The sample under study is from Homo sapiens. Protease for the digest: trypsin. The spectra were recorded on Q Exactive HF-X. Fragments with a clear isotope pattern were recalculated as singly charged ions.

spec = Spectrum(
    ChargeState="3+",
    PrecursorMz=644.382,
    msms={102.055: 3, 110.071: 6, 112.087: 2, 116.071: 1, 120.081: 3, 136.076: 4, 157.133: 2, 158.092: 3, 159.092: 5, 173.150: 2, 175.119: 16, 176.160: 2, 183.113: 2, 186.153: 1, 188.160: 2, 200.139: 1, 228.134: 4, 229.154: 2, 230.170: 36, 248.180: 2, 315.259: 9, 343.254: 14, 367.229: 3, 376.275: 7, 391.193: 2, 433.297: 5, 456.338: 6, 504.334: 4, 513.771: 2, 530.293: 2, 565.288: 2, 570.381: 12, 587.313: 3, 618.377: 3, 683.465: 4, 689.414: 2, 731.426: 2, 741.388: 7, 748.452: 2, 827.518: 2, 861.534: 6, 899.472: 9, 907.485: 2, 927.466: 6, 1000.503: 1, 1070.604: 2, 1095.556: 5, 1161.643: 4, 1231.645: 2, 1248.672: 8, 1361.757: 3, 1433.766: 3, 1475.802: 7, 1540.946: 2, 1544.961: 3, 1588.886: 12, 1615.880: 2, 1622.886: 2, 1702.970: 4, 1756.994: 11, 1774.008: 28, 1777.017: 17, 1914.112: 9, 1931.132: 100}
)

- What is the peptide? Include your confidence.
  1. (+229.16)-ILNLSGNELK(+229.16)SER (confidence 0.99)

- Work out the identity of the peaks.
  1931.132 (precursor), 230.170 (cleaved tag), 175.119 (y1), 343.254 (b1), 1588.886 (y12), 570.381 (b3), 315.259 (a1), 1248.672 (y9), 1475.802 (y11), 456.338 (b2), 861.534 (y5), 683.465 (b4), 1161.643 (y8), 1361.757 (y10), 102.055 (imm. E), 158.092 (y1-NH3), 1070.604 (b8), 112.087 (imm. R-NH3), 827.518 (b6), 391.193 (y3), 1540.946 (b10), 731.426 (y4-NH3), 748.452 (y4), 1231.645 (y9-NH3)

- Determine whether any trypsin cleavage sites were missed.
  1 left uncut: after K10.

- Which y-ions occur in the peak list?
  y1, y3, y4, y5, y8, y9, y10, y11 and y12.

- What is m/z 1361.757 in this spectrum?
  It is y10 at m/z 1361.757: the last 10 residues (LSGNELKSER), charge 1+.